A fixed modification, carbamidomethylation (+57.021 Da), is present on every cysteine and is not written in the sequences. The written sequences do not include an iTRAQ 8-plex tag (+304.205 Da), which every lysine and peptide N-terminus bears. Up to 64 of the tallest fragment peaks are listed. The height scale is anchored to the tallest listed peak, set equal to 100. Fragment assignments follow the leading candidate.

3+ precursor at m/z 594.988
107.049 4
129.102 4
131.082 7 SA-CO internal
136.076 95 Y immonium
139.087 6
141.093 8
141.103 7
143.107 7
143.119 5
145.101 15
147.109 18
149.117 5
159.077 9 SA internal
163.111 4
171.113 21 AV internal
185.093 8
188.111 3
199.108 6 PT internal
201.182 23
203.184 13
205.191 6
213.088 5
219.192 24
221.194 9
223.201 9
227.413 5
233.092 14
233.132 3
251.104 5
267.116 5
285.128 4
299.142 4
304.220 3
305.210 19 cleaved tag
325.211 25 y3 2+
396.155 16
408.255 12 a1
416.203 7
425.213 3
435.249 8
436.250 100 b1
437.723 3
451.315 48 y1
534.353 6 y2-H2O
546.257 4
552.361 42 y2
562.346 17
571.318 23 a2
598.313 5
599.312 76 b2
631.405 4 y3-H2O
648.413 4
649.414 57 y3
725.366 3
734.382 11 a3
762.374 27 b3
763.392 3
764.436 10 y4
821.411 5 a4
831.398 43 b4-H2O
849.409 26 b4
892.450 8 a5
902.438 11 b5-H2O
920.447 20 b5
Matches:
* MYYSAVDPTK [confident]
Modified residues: only the fixed ones; Calculated monoisotopic mass: 1781.9483 Da; Bond coverage: 9 of 9; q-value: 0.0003; Measured neutral mass: 1781.942 Da; Residues the ladder does not order: none

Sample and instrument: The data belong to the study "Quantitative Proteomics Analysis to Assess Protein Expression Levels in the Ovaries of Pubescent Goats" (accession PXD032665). The sample was sourced from Capra hircus. The sample: strain: Anhui white goat; material: ovary; itraq mix: prepubertal and pubertal ovaries. Enzyme: trypsin. Spectrometer: Q Exactive HF.